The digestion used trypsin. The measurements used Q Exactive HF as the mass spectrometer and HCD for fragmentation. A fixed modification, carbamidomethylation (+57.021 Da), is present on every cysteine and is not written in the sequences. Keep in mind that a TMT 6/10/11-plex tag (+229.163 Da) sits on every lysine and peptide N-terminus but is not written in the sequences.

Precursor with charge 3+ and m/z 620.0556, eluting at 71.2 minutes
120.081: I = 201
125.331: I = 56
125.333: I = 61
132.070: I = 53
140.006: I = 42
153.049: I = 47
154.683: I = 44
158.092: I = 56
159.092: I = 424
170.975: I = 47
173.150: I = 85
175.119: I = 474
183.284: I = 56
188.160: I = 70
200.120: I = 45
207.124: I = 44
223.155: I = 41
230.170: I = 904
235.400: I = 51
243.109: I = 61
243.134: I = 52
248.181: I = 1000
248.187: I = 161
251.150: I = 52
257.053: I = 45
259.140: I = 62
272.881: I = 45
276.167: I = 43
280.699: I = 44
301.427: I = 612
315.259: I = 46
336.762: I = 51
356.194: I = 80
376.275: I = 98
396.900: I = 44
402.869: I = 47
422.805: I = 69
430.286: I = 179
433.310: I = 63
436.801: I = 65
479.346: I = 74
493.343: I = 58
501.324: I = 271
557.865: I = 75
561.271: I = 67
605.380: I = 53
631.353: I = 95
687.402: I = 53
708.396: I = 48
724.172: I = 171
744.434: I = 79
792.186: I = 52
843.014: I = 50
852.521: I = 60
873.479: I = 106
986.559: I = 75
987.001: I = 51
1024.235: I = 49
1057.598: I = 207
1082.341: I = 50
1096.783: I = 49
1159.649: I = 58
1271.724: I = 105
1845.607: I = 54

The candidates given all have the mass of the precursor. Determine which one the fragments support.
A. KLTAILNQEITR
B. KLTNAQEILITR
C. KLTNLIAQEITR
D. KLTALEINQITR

Best fit: D
Matching b and y ions: 8 for A, 4 for B, 4 for C and 11 for D.

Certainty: very strong, 99%
Assignments:
y1-NH3: 158.092
y1: 175.119
whole tag: 230.170
y2-NH3: 259.140
y2: 276.167
b4++: 436.801
b5++: 493.343
b6++: 557.865
y5: 631.353
y6: 744.434
y7: 873.479
y8: 986.559
y9: 1057.598
y11: 1271.724